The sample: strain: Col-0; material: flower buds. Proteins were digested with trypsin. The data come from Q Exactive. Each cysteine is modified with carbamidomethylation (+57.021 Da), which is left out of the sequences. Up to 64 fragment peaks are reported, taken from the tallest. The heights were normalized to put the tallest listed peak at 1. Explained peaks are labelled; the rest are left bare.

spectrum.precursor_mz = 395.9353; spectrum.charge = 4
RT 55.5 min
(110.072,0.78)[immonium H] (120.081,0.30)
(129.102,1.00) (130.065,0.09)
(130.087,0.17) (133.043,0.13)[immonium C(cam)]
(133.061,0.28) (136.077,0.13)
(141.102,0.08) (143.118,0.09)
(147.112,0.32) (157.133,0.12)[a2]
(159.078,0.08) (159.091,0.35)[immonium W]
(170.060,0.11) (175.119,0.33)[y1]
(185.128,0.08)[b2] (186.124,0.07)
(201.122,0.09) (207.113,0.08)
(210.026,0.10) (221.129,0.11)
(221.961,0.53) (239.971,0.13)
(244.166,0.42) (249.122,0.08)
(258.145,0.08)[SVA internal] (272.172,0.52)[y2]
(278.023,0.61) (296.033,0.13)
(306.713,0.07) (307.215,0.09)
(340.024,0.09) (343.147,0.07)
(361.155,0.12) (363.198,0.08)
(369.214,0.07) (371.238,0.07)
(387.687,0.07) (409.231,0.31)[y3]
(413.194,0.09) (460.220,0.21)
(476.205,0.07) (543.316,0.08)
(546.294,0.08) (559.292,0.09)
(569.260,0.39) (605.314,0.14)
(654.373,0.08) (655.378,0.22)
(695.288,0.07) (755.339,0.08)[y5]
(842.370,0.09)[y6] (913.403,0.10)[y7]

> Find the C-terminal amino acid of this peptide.
R (arginine).

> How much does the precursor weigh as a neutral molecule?
The calculation (m/z − 1.00728) × 4 returns 1579.712 Da.

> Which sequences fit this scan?
LACHSVASWCHPR
Match probability: 99%

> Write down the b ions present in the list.
b2.

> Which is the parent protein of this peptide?
Transducin/WD40 repeat-like superfamily protein (TWD40-2, F4KIH8), residues 310 to 322 (other genes whose proteins hold it: 6).